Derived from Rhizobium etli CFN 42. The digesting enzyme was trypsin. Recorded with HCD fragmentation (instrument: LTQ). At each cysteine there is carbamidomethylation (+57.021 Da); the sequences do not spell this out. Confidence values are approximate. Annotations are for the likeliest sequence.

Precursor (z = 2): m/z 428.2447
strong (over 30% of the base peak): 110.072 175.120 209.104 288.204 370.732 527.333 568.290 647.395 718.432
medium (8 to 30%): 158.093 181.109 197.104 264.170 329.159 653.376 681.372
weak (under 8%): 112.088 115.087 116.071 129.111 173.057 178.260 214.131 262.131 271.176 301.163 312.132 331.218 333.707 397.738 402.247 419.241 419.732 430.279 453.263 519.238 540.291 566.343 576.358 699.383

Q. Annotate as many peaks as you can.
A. [(112.088, "Imm-R-NH3"), (158.093, "y1-NH3"), (173.057, "b2"), (175.120, "y1"), (214.131, "int GR"), (264.170, "y5(2+)"), (271.176, "y2-NH3"), (288.204, "y2"), (301.163, "a3"), (312.132, "b3-NH3"), (329.159, "b3"), (333.707, "y6-NH3(2+)"), (370.732, "y7(2+)"), (419.241, "parent-H2O(2+)"), (419.732, "parent-NH3(2+)"), (430.279, "y4"), (527.333, "y5"), (540.291, "a6"), (568.290, "b6"), (653.376, "a7"), (681.372, "b7")]

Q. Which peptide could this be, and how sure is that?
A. DGRPAAIR
Probability: 99%

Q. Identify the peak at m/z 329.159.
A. The annotation at m/z 329.159 is b3, which stands for the first 3 residues (DGR), charge 1+.

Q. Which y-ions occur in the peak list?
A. y1, y2, y4, y5 and y7.

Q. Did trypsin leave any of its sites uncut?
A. No site was missed.